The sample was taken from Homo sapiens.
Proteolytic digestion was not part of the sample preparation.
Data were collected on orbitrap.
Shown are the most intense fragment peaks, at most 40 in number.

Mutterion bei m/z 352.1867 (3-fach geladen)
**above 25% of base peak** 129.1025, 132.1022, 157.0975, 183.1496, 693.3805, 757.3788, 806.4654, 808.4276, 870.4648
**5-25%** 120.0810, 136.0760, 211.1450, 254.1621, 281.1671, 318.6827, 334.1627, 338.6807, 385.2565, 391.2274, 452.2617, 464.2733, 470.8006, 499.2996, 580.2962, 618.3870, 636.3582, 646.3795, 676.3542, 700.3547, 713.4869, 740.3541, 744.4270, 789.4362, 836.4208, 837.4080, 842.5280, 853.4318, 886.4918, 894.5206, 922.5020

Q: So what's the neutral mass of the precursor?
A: In daltons, 1053.538, from (m/z − 1.00728) × 3.

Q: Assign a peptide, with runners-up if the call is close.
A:
* SPLGHRM(ox)QL: 99%

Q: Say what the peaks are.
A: 132.1022 y1 | 700.3547 y5 | 757.3788 y6 | 870.4648 y7 | 499.2996 y4-CH4SO | 636.3582 y5-CH4SO | 693.3805 y6-CH4SO | 740.3541 y6-NH3 | 806.4654 y7-CH4SO | 853.4318 y7-NH3 | 157.0975 a2 | 464.2733 int(LGHR)

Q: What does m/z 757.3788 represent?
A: That peak, m/z 757.3788, is y6: the last 6 residues (GHRMQL), charge 1+.